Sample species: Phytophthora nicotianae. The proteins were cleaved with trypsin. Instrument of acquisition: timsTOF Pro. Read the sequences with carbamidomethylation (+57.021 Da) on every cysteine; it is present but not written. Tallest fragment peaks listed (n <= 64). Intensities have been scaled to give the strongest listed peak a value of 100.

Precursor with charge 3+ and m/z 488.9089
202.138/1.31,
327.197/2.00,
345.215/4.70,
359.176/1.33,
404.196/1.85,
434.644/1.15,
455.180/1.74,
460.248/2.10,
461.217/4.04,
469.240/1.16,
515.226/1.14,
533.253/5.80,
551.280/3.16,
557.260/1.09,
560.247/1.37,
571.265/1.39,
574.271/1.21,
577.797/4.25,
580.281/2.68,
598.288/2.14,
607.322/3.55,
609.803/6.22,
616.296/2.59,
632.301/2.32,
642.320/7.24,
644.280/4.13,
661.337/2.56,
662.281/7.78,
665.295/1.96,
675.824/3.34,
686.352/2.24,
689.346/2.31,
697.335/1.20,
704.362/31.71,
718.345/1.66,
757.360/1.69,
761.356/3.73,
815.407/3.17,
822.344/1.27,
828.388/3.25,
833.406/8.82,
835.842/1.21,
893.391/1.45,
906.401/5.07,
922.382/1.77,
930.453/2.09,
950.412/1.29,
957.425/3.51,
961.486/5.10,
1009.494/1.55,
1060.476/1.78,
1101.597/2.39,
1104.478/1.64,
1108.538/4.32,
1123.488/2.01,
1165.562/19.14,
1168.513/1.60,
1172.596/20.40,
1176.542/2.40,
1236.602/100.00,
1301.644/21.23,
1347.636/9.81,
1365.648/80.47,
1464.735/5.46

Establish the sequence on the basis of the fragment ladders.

The precursor is at m/z 488.9089, its charge is 3+, and its neutral mass is 1463.705 Da.

Here is the y series, read from the C-terminus and starting from water plus a proton (19.018):
y 345.215: +326.197 = a stretch that the mass alone does not identify
y 460.248: +115.033 = D
y 607.322: +147.074 = F
y 704.362: +97.040 = P
y 833.406: +129.044 = E
y 961.486: +128.080 = K
y 1108.538: +147.052 = M(+15.99)
y 1165.562: +57.024 = G
y 1236.602: +71.040 = A
y 1365.648: +129.046 = E
Gap between the last y ion and the whole peptide (MH+): 99.06 = V

We read the b series from the N-terminus, starting from a proton (1.007):
b 632.301: +631.294 = a stretch that the mass alone does not identify
b 761.356: +129.055 = E

What the steps support is VEAGM[+15.9949]KEPFD<326.197>; they leave the rest open.

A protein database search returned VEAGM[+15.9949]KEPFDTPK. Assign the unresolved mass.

326.197: TPK, 326.195 by calculation
Peptide mass: 1463.697 Da (calculated).

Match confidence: almost certain, 99%
Peaks accounted for:
* 345.215 = y3
* 460.248 = y4
* 607.322 = y5
* 704.362 = y6
* 833.406 = y7
* 961.486 = y8
* 1108.538 = y9
* 1165.562 = y10
* 1236.602 = y11
* 1365.648 = y12
* 632.301 = b6
* 761.356 = b7
* 327.197 = y3-H2O
* 686.352 = y6-H2O
* 815.407 = y7-H2O
* 574.271 = y10-H2O++
* 1172.596 = y11-CH4SO
* 609.803 = y11-H2O++
* 1301.644 = y12-CH4SO
* 1347.636 = y12-H2O
* 404.196 = internal-AGM[+15.9949]K